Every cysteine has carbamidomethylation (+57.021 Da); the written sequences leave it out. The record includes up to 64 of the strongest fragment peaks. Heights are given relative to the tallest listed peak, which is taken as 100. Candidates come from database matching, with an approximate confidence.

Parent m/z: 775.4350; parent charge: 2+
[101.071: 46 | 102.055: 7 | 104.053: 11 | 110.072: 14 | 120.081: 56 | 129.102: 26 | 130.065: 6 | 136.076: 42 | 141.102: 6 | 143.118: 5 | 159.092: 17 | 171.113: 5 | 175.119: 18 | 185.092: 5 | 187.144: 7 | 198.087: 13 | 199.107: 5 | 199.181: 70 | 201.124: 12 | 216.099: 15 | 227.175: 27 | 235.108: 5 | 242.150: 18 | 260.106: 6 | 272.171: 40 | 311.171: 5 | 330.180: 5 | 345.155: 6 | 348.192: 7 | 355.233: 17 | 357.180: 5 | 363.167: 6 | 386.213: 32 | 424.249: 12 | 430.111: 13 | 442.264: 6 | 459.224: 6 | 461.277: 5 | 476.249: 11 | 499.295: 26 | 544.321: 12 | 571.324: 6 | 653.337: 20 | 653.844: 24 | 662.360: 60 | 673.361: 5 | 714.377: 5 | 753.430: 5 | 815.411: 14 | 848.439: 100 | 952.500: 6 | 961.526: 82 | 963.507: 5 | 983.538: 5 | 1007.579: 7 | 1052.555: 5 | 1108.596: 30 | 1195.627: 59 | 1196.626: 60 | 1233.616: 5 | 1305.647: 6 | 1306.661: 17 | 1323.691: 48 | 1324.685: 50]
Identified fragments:
ion	m/z
y1	175.12
y2	272.17
y3	386.21
y4	499.30
y5	662.36
y6	848.44
y7	961.53
y8	1108.60
y9	1195.63
y10	1323.69
b2	227.18
b3	355.23
b4	442.26
y10-17	1306.66
y10-18^2+	653.34
b4-18	424.25
b5-18	571.32
a2	199.18
int. QS-18	198.09
int. QS	216.10
int. SF	235.11
int. IQ	242.15
int. SFL-18	330.18
int. QSF-18	345.16
int. SFL	348.19
int. QSF	363.17
int. IQSF	476.25
Q immonium	101.07
F immonium	120.08
Y immonium	136.08
W immonium	159.09
y10-18^2+ isotope	653.84
y9 isotope	1196.63
y10 isotope	1324.69
Proposed peptides:
1. IIQSFLWYLNPR	probable, 90%
Mods: none | Chemical formula: C76H112N18O17 | Calculated monoisotopic mass: 1548.8453 Da | Error: +6.6 ppm | Share of listed intensity explained: 82% | Measured neutral mass: 1548.855 Da

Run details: The material is from Homo sapiens. Recorded for this sample: extract: K-GG peptide immunoprecipitation; dose: 10 mg protein input. Enzyme used for proteolysis: trypsin. Spectra were acquired by HCD fragmentation.